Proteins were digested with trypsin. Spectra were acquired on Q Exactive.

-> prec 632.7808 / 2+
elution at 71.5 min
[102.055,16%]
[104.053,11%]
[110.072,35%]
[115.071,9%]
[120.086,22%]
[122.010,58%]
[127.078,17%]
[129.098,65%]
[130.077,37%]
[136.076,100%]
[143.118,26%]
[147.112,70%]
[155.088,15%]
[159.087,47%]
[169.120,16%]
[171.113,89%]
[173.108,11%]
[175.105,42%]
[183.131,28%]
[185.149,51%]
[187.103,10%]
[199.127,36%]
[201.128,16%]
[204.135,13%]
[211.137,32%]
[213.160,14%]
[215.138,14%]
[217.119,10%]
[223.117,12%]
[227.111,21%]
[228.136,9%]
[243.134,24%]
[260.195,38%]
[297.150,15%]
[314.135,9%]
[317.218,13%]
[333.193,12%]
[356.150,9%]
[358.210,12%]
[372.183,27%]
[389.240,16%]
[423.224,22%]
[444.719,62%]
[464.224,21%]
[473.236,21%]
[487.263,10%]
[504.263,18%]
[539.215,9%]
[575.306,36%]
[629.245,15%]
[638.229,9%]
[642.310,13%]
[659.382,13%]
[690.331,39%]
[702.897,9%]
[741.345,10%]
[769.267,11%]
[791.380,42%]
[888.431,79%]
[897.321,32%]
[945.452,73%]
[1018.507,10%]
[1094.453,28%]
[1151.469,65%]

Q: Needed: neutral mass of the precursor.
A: From (m/z − 1.00728) × 2 we get 1263.547 Da.

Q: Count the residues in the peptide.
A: Residues: 12.

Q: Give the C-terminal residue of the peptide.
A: K, that is, lysine.

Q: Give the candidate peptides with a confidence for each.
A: LGC(+45.99)GPTDADEIK - confident, 99%

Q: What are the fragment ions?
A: E immonium = 102.06, a2+ = 143.12, y1+ = 147.11, b2+ = 171.11, internal EI-CO = 215.14, internal EI = 243.13, y2+ = 260.20, internal PTD = 314.14, y3+ = 389.24, y8++ = 444.72, y9-H2O++ = 464.22, y9++ = 473.24, y4+ = 504.26, y10-NH3++ = 539.22, y5+ = 575.31, internal PTDADE = 629.25, y6+ = 690.33, y7+ = 791.38, y8+ = 888.43, y9+ = 945.45, y10+ = 1094.45, y11+ = 1151.47

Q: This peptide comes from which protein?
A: Ribosomal protein S6 kinase alpha-5 (RPS6KA5, Q5F3L1), residues 292 to 303.

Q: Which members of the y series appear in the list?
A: y1, y2, y3, y4, y5, y6, y7, y8, y9, y10 and y11.